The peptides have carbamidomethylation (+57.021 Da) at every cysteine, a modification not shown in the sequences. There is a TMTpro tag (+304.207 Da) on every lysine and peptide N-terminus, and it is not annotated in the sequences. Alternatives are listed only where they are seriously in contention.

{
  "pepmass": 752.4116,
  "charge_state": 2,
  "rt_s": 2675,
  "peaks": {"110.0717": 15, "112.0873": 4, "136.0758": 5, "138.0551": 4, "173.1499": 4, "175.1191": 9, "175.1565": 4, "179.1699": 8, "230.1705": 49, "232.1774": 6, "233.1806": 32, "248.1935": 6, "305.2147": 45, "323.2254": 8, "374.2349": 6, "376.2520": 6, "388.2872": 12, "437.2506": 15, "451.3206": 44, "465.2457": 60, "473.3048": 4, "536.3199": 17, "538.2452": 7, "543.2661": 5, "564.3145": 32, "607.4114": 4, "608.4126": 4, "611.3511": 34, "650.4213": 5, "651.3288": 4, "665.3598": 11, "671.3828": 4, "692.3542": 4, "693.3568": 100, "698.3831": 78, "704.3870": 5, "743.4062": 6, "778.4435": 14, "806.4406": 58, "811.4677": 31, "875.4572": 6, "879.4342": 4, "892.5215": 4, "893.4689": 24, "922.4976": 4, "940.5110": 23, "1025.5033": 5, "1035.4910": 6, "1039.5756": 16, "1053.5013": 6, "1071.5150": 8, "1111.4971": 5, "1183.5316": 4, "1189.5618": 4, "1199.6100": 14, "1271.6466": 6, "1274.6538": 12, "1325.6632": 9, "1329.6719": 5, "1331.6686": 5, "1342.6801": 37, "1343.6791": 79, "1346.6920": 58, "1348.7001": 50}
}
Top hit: CVEISCK
How sure: 0.99
PTMs: only the fixed ones | Error: +0.3 ppm | Intensity explained: 55% | Species: Homo sapiens | Neutral mass: 1502.809 Da
Identified fragments:
m/z 305.2147: tag ion
m/z 437.2506: a1+
m/z 451.3206: y1+
m/z 465.2457: b1+
m/z 536.3199: a2+
m/z 564.3145: b2+
m/z 611.3511: y2+
m/z 665.3598: a3+
m/z 693.3568: b3+
m/z 698.3831: y3+
m/z 743.4062: prec-H2O++
m/z 778.4435: a4+
m/z 806.4406: b4+
m/z 811.4677: y4+
m/z 875.4572: b5-H2O+
m/z 893.4689: b5+
m/z 922.4976: y5-H2O+
m/z 940.5110: y5+
m/z 1025.5033: a6+
m/z 1035.4910: b6-H2O+
m/z 1039.5756: y6+
m/z 1053.5013: b6+

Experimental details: Experimental condition: organism: Homo sapiens; influenza A virus; strain: A549; material: cells; fraction: F13. Protein cleavage by trypsin. Fragmentation by HCD.